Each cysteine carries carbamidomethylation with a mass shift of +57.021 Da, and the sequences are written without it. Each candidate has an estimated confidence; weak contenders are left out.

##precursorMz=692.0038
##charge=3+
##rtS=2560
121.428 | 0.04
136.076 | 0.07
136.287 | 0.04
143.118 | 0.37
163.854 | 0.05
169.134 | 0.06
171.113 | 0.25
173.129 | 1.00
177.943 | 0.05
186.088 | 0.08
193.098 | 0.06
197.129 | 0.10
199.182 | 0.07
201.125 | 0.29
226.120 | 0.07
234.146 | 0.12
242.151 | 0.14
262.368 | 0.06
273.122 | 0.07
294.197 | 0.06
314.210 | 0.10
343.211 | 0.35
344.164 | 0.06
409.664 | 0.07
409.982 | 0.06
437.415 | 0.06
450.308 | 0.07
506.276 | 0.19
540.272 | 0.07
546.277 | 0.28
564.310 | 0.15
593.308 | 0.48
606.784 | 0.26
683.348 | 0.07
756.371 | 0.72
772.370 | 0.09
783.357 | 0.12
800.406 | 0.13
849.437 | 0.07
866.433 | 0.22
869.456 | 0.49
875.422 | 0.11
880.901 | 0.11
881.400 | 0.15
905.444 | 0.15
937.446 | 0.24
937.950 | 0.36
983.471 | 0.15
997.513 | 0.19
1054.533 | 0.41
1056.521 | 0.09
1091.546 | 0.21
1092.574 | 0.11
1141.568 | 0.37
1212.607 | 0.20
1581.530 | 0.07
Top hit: SILAM[+15.9949]HAQDPQM[+31.9898]LDQLSK [35%]
Measured neutral mass: 2072.990 Da
Peak annotations: 173.129 a2+, 201.125 b2+, 234.146 y2+, 314.210 b3+, 546.277 y9++, 866.433 y7+, 880.901 y15++, 881.400 y15++ M+1, 905.444 y16-CH4SO++, 937.446 y16++, 937.950 y16++ M+1, 983.471 b9+, 1091.546 y9+

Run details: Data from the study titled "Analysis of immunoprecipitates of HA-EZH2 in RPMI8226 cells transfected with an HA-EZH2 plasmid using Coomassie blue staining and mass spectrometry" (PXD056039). Species of origin: Homo sapiens. The study seeks proteins that interact with EZH2 in the multiple myeloma cell line RPMI8226. Cells transfected with HA-tagged EZH2 were immunoprecipitated with an anti-HA antibody, the precipitate separated by SDS-PAGE, and stained bands analysed by LC-MS/MS; the two runs appear to be search results for bands containing EZH2 and AP2alpha. Conditions of this sample: strain: RPMI8226; material: myeloma cell line immunoprecipitate; genotype: transfected with HA-EZH2 plasmid; treatment: anti-HA immunoprecipitation (bait HA-EZH2); extract: anti-HA immunoprecipitate, SDS-PAGE gel band, trypsin digest. Proteolysis: trypsin. Measured on LTQ Orbitrap (HCD).